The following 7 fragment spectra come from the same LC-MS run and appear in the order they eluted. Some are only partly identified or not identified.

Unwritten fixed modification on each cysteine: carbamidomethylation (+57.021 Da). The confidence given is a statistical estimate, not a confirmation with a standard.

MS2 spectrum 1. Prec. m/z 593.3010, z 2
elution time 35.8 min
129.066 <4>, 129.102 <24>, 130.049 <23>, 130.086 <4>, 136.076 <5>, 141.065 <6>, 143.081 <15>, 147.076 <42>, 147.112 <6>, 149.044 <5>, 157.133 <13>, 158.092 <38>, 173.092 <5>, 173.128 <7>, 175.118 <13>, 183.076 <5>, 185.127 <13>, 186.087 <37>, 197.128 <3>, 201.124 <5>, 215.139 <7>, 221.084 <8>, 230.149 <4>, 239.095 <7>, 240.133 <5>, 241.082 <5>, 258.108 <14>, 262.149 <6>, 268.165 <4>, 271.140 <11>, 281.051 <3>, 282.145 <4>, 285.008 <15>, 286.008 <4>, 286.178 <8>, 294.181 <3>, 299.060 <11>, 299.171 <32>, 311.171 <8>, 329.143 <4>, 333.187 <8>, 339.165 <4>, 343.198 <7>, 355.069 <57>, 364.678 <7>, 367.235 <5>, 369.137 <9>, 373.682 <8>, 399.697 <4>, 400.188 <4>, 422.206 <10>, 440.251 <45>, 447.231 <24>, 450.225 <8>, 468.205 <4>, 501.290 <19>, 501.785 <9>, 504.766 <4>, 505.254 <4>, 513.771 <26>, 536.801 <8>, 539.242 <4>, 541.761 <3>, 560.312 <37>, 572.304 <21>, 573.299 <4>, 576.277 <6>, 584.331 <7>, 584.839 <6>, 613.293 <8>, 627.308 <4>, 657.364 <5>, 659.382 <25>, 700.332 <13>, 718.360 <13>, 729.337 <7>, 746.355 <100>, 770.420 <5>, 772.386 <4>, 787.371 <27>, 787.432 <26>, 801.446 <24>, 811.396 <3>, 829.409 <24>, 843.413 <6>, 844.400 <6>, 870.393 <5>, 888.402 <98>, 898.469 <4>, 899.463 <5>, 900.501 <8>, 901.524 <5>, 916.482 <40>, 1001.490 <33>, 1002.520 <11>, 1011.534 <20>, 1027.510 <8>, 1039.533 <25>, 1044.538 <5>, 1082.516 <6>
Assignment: no confident match

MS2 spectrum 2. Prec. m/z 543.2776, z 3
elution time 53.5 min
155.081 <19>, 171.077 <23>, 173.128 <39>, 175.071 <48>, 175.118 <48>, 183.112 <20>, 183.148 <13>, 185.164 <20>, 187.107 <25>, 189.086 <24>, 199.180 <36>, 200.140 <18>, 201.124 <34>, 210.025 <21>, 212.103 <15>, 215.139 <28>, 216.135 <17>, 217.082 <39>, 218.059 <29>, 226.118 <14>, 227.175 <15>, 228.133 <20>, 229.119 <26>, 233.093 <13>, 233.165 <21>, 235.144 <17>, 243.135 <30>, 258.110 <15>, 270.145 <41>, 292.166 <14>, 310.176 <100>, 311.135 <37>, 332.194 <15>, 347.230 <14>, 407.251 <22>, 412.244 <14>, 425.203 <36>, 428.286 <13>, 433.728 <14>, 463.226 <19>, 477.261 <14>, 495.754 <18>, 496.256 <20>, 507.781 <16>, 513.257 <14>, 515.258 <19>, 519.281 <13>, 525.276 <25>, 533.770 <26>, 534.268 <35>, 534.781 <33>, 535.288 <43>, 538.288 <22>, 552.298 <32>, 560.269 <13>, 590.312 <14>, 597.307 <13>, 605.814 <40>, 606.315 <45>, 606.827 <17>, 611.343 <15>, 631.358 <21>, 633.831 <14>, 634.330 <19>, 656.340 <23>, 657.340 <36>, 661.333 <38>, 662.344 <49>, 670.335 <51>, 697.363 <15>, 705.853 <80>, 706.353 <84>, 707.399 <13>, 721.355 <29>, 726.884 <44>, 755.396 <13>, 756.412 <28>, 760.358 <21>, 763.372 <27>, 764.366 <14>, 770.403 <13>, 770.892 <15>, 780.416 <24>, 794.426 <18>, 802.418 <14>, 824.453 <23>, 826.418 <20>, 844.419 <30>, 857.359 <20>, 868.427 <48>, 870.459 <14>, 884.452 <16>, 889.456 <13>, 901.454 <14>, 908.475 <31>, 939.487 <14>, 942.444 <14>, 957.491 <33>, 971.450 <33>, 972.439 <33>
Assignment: SSLESSKQELIDYK via the M+1 peak (high)
Labelled peaks: 175.071 [b2]; 270.145 [b3-H2O]; 292.166 [y2-H2O]; 310.176 [y2]; 425.203 [y3]; 538.288 [y4]; 597.307 [y10-NH3 2+]; 605.814 [y10 2+]; 606.315 [y10 2+ M+1]; 661.333 [y11-H2O 2+]; 670.335 [y11 2+]; 726.884 [y12 2+]; 770.403 [y13 2+]; 780.416 [y6]; 908.475 [y7]

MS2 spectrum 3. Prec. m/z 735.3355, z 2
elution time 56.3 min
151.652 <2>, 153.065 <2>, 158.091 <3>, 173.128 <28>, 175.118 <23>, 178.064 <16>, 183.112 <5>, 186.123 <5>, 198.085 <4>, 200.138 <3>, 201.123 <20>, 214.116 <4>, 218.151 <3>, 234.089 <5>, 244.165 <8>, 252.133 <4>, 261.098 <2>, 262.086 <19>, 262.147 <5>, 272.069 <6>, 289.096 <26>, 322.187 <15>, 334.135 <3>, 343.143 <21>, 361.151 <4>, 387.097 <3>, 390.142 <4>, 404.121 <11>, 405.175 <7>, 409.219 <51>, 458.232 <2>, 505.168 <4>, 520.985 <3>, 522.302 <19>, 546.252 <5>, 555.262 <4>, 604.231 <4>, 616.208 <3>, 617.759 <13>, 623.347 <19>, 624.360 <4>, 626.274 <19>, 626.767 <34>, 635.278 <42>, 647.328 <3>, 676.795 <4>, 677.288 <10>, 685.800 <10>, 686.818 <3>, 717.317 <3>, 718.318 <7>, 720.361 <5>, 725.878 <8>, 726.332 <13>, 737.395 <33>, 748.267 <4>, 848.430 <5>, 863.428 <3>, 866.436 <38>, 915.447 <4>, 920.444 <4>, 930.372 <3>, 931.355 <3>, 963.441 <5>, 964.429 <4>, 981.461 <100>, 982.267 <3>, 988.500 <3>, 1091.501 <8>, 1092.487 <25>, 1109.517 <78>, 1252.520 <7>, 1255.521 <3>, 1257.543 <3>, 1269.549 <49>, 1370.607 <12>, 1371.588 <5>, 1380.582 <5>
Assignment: VTCQDENTLSFR (high)
Labelled peaks: 158.091 [y1-NH3]; 173.128 [a2]; 175.118 [y1]; 183.112 [b2-H2O]; 201.123 [b2]; 234.089 [internal TC-CO]; 261.098 [internal CQ-CO]; 262.086 [internal TC]; 289.096 [internal CQ]; 322.187 [y2]; 343.143 [b3-H2O]; 361.151 [b3]; 390.142 [internal TCQ]; 404.121 [internal CQD]; 409.219 [y3]; 505.168 [internal TCQD]; 522.302 [y4]; 546.252 [y9-H2O 2+]; 555.262 [y9 2+]; 604.231 [b5]; 623.347 [y5]; 626.274 [y10-H2O 2+]; 626.767 [y10-NH3 2+]; 635.278 [y10 2+]; 676.795 [y11-H2O 2+]; 677.288 [y11-NH3 2+]; 685.800 [y11 2+]; 720.361 [y6-NH3]; 726.332 [precursor-H2O 2+]; 737.395 [y6]; 848.430 [y7-H2O]; 866.436 [y7]; 931.355 [b8-NH3]; 963.441 [y8-H2O]; 964.429 [y8-NH3]; 981.461 [y8]; 1091.501 [y9-H2O]; 1092.487 [y9-NH3]; 1109.517 [y9]; 1252.520 [y10-NH3]; 1269.549 [y10]; 1370.607 [y11]

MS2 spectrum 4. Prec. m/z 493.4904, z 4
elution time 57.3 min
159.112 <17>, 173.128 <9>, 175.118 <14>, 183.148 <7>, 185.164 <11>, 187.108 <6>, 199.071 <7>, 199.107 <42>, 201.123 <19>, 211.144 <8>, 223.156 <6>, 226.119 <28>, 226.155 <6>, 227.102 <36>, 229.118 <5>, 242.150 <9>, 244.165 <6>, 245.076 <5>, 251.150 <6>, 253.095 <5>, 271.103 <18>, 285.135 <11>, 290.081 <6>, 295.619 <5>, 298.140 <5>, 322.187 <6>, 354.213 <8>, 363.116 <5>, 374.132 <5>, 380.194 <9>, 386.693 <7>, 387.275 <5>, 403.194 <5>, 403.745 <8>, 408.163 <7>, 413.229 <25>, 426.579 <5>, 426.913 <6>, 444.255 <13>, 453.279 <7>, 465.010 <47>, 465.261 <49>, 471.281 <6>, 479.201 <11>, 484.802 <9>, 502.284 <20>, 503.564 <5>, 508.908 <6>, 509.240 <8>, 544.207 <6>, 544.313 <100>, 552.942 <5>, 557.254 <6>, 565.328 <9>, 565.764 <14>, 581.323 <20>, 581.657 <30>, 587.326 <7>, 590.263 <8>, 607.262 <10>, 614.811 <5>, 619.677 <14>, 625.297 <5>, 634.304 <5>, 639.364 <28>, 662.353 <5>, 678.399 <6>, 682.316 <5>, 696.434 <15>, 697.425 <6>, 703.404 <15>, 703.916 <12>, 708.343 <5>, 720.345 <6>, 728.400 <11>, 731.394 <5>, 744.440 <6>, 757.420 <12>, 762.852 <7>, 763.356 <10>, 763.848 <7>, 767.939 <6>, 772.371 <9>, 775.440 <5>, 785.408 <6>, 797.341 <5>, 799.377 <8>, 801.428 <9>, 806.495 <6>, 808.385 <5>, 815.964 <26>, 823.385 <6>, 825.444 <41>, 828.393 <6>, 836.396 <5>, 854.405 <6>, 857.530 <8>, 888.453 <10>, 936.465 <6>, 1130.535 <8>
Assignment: ESVLQFHPQANIQAHHD (fairly high)
Labelled peaks: 199.071 [b2-H2O]; 253.095 [y2-H2O]; 271.103 [y2]; 295.619 [y5-NH3 2+]; 298.140 [b3-H2O]; 408.163 [y3]; 479.201 [y4]; 557.254 [y10-NH3 2+]; 565.764 [y10 2+]; 607.262 [y5]; 625.297 [y11-H2O 2+]; 634.304 [y11 2+]; 720.345 [y6]; 762.852 [y13-H2O 2+]; 763.356 [y13-NH3 2+]; 828.393 [y14 2+]; 1130.535 [y10]

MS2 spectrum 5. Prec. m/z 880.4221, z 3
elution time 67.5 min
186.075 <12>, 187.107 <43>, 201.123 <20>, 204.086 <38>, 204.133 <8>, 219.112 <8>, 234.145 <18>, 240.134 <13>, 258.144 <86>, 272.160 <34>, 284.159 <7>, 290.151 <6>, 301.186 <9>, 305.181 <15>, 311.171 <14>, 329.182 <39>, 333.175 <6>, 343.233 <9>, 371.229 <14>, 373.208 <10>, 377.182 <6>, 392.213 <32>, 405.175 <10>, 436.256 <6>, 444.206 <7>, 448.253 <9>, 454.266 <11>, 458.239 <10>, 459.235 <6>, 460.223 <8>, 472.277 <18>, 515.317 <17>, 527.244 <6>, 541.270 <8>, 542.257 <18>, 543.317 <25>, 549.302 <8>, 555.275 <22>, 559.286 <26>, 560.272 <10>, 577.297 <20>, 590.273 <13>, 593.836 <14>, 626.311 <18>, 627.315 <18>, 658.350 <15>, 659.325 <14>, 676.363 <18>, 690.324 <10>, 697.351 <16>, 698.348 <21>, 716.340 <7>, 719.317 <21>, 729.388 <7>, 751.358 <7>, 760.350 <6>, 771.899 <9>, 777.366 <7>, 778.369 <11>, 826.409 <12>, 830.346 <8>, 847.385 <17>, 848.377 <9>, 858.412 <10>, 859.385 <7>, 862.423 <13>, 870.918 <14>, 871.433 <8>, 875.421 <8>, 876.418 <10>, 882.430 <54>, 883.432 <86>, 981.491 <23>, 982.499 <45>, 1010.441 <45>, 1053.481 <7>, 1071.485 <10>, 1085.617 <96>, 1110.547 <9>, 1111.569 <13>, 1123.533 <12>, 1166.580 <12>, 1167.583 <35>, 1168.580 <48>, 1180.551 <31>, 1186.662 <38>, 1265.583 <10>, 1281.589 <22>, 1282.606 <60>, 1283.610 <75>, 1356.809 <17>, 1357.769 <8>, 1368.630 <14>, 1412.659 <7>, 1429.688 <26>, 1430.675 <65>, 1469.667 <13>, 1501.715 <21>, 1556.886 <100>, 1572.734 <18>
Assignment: EKQGESPVSEVTSTGLYQEEQEGK (fairly high)
Labelled peaks: 187.107 [y2-NH3]; 204.133 [y2]; 240.134 [b2-H2O]; 258.144 [b2]; 333.175 [y3]; 444.206 [y4-NH3]; 527.244 [b10-H2O 2+]; 590.273 [y5]; 719.317 [y6]; 830.346 [y7-NH3]; 847.385 [y7]; 1010.441 [y8]; 1053.481 [b10-H2O]; 1071.485 [b10]; 1123.533 [y9]; 1180.551 [y10]; 1281.589 [y11]; 1368.630 [y12]; 1469.667 [y13]

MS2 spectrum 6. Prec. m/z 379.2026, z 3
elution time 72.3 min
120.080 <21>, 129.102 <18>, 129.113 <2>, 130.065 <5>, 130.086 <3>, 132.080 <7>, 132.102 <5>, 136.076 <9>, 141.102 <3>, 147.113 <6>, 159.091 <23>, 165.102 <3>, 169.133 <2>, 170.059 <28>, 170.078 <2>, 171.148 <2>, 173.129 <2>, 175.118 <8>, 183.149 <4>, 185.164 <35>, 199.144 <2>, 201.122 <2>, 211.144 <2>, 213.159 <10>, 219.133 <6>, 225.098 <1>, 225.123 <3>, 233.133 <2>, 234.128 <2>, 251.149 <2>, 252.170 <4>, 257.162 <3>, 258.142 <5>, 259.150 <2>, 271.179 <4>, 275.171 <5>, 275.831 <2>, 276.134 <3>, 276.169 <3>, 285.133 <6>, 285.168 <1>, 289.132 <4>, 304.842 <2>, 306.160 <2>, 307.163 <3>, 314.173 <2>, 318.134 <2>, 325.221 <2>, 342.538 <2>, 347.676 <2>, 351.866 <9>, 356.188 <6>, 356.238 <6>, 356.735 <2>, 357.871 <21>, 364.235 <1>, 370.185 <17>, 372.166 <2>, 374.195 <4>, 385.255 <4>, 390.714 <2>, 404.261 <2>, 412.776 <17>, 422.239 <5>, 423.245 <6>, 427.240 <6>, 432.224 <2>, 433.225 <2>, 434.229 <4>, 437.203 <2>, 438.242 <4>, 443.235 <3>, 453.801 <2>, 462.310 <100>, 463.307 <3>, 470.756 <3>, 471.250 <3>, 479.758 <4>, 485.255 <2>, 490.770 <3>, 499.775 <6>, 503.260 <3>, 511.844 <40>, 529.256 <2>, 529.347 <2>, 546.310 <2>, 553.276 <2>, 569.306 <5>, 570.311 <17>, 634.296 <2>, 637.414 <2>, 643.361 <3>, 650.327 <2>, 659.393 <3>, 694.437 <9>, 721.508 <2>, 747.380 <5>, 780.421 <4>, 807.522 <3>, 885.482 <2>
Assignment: M(ox)IKPFFHSL (fairly high)
Labelled peaks: 120.080 [imm. F]; 132.102 [y1]; 201.122 [y2-H2O]; 219.133 [y2]; 233.133 [a2]; 325.221 [b3-CH4SO]; 356.188 [y3]; 357.871 [precursor-CH4SO 3+]; 374.195 [y6 2+]; 390.714 [b6 2+]; 438.242 [y7 2+]; 485.255 [y4-H2O]; 503.260 [y4]; 650.327 [y5]; 747.380 [y6]; 780.421 [b6]

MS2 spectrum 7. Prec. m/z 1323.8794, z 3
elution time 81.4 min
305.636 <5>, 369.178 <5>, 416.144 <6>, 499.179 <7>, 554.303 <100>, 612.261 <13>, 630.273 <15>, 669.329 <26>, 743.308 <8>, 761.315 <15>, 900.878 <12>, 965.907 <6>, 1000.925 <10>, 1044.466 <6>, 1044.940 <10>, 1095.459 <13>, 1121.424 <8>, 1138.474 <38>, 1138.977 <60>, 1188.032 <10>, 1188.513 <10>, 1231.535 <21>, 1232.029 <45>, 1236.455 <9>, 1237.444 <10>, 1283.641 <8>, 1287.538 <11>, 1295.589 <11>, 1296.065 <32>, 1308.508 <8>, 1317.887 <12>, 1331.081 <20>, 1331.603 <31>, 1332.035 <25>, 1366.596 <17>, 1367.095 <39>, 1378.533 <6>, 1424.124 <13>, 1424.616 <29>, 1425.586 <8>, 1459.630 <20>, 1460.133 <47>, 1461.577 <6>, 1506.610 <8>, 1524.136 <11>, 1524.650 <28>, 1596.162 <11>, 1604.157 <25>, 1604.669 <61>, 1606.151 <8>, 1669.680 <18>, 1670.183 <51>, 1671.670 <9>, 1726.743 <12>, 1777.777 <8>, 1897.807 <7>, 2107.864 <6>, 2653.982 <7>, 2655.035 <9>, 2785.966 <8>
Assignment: AGDGDTLMCEADAAQSVSTSAEGEETEERDADDPAGGPR via the M+2 peak (medium); alternatively AGDGDTLMCEADAAQ(deam)SVSTSAEGEETEERDADDPAGGPR via the M+1 peak (very low)
Labelled peaks, taking the likeliest candidate: 416.144 [b5]; 499.179 [b6-H2O]; 554.303 [y6]; 612.261 [b7-H2O]; 630.273 [b7]; 669.329 [y7]; 743.308 [b8-H2O]; 761.315 [b8]; 900.878 [y17 2+]; 1000.925 [y19 2+]; 1121.424 [b11]; 1138.474 [y22 2+]; 1138.977 [y22 2+ M+1]; 1188.032 [y23 2+]; 1231.535 [y24 2+]; 1232.029 [y24 2+ M+1]; 1236.455 [b12]; 1331.081 [y26 2+]; 1366.596 [y27 2+]; 1367.095 [y27 2+ M+1]; 1378.533 [b14]; 1424.124 [y28 2+]; 1424.616 [y28 2+ M+1]; 1459.630 [y29 2+]; 1460.133 [y29 2+ M+1]; 1506.610 [b15]; 1524.136 [y30 2+]; 1524.650 [y30 2+ M+1]; 1604.157 [y31 2+]; 1604.669 [y31 2+ M+1]; 1669.680 [y32 2+]; 1670.183 [y32 2+ M+1]; 1726.743 [y16-NH3]

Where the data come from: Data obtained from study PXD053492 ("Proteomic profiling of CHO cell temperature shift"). Species: Cricetulus griseus. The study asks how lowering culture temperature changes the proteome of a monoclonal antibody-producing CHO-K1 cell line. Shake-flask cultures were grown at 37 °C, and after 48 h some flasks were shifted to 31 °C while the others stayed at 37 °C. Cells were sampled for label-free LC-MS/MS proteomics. Recorded for this sample: strain: CHO-K1 (monoclonal antibody producing); material: cells; medium: SFM-II; treatment: temperature shift to 31 °C. Protein cleavage by trypsin. MS/MS on Orbitrap Eclipse, fragmentation by HCD.